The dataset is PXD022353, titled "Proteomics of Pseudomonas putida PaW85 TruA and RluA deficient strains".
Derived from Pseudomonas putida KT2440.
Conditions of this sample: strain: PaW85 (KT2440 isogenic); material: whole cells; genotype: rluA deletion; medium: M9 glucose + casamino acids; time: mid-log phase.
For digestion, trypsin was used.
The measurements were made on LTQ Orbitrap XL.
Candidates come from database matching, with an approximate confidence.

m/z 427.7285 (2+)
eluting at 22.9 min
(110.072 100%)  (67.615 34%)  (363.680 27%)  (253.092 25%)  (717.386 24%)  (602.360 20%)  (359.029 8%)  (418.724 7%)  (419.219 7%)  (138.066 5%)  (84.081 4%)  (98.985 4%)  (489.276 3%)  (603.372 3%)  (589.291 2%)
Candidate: HDLGREK - almost certain
Modifications: none; Molecular formula: C35H59N13O12; Share of listed intensity explained: 70%; Protein: Valine--tRNA ligase (valS, Q88P76)
Ion assignments:
* 84.081 = K-NH3 immonium
* 110.072 = H immonium
* 253.092 = b2
* 418.724 = precursor-H2O++
* 419.219 = precursor-NH3++
* 489.276 = y4
* 602.360 = y5
* 717.386 = y6